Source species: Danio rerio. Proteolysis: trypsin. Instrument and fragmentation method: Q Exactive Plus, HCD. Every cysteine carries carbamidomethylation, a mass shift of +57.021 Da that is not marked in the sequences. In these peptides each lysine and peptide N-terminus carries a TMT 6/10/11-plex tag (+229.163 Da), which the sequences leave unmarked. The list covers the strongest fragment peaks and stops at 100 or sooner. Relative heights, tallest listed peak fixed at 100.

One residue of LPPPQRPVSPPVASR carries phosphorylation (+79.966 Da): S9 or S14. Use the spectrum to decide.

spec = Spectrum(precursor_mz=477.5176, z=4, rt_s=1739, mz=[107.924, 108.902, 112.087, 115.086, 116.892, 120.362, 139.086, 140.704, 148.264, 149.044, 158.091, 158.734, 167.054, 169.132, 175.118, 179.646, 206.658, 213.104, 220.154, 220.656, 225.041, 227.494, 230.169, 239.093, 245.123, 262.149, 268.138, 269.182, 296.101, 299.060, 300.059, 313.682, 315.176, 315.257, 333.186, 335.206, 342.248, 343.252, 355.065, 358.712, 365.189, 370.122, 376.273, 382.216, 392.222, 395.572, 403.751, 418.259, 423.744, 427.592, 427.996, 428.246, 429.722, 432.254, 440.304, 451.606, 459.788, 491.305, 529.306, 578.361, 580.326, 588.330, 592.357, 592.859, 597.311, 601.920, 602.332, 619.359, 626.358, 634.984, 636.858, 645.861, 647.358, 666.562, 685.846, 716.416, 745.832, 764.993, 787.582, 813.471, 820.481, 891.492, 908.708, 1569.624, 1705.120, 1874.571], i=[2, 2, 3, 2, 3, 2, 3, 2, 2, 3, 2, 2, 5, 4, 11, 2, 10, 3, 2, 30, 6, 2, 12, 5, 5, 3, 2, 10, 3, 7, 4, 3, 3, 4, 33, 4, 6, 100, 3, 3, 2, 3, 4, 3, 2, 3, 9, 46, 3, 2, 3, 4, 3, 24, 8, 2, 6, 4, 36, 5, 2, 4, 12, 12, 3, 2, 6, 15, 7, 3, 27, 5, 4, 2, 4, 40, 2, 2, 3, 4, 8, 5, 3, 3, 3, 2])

Fits S9, not S14: y3 at 333.186, y4 at 432.254 and y5 at 529.306. Site = S9; peptide = LPPPQRPVS[Phospho]PPVASR.

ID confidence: high
Assigned peaks: 175.12 -> y1; 262.15 -> y2; 333.19 -> y3; 432.25 -> y4; 529.31 -> y5; 626.36 -> y6; 313.68 -> y6++; 685.85 -> y12++; 343.25 -> b1; 440.30 -> b2; 459.79 -> b6++; 158.09 -> y1-NH3; 245.12 -> y2-NH3; 315.18 -> y3-H2O; 891.49 -> y9-H3PO4; 588.33 -> y11-H3PO4++; 636.86 -> y12-H3PO4++; 592.36 -> b9-H3PO4++; 315.26 -> a1; 382.22 -> int PQR; 112.09 -> imm(R-NH3); 230.17 -> tag ion; 592.86 -> b9-H3PO4++ isotope